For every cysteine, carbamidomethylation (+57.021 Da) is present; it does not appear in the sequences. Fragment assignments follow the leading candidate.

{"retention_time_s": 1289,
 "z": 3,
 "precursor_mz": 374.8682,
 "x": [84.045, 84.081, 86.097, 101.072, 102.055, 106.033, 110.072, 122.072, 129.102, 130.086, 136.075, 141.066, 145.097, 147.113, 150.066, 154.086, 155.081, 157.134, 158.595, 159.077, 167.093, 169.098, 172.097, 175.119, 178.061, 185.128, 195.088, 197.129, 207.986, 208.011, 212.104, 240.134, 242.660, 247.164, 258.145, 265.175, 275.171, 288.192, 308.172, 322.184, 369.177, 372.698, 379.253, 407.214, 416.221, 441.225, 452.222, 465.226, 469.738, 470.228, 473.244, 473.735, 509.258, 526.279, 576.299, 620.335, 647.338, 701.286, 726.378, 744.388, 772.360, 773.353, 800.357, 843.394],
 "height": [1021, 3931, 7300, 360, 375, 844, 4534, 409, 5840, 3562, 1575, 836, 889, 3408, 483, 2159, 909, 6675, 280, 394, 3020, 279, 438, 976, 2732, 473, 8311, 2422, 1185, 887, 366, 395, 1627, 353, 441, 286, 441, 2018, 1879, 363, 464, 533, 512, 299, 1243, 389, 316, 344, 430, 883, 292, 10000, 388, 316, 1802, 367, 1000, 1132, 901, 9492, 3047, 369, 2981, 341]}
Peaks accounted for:
ion	m/z
imm. E-H2O	84.045
imm. K-NH3	84.081
imm. L/I	86.097
imm. Q	101.072
imm. E	102.055
imm. H	110.072
y1-H2O	129.102
y1-NH3	130.086
y1	147.113
a2	157.134
b2	185.128
PAA internal	240.134
y2-NH3	258.145
y2	275.171
LGH internal	308.172
PAAE internal	369.177
y7^2+	372.698
y8^2+	441.225
y9^2+	469.738
y10^2+	526.279
y5	576.299
y6	647.338
y7-H2O	726.378
y7	744.388
Peptide matches:
  ALGHPAAETQK: 99%
Calculated monoisotopic mass: 1121.5829 Da | Error: -0.1 ppm | Matched intensity: 50% | Backbone bonds with an ion: 8 of 10 | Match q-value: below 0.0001 | Source protein: Protein-export membrane protein SecF (secF, A0A9R0UAL1)

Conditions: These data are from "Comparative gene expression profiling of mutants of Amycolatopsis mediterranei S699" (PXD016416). The sample under study is from Amycolatopsis mediterranei S699. The sample: material: cells. Enzyme used for proteolysis: trypsin. Acquisition instrument: Q Exactive.